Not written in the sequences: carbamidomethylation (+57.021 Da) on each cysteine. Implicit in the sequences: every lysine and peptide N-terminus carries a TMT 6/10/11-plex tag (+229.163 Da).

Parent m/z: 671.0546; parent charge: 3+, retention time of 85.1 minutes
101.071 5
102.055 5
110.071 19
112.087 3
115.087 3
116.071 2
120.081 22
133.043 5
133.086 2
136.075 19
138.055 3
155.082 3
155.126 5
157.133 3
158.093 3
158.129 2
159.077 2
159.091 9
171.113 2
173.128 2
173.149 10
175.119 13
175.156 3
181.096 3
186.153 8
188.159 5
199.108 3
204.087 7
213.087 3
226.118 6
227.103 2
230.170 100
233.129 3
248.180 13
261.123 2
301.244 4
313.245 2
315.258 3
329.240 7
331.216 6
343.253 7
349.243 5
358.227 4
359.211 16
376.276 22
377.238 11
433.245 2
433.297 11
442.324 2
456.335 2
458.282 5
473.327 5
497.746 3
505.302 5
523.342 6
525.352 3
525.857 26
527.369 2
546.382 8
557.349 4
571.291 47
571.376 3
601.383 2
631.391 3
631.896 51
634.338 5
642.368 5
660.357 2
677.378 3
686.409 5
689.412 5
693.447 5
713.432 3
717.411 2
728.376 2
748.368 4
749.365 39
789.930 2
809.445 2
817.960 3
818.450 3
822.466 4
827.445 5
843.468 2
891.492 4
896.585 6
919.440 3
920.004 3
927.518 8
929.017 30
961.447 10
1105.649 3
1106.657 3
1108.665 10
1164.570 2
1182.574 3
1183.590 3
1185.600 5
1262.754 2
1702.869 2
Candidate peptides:
* FQEDPDKFLGK (confident)
Precursor error: +1.2 ppm
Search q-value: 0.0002
Measured neutral mass: 2010.142 Da
Cleavage: one end was not made by the enzyme
Assignments: 230.170: cleaved tag | 631.896: y(7)(2+) | 749.365: b(4) | 525.857: y(5)(2+) | 376.276: y(1) | 120.081: immonium F | 377.238: b(1) | 433.297: y(2) | 961.447: b(6) | 546.382: y(3) | 505.302: b(2) | 101.071: immonium Q | 102.055: immonium E | 634.338: b(3) | 693.447: y(4) | 689.412: y(8)(2+) | 349.243: a(1) | 817.960: y(10)(2+) | 818.450: b(10)(2+) | 717.411: internal PDKF | 809.445: b(10)-H2O(2+) | 789.930: b(9)(2+)

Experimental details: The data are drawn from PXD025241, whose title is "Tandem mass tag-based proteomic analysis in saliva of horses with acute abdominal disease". Taxonomy: Equus caballus. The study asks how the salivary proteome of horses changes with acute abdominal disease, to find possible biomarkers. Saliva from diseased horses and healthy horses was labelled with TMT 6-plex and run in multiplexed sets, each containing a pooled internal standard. Recorded for this sample: material: saliva; mixed conditions: acute abdominal disease and healthy horses with pooled internal standard. The peptides come from proteins digested with trypsin. Data were collected on Q Exactive Plus.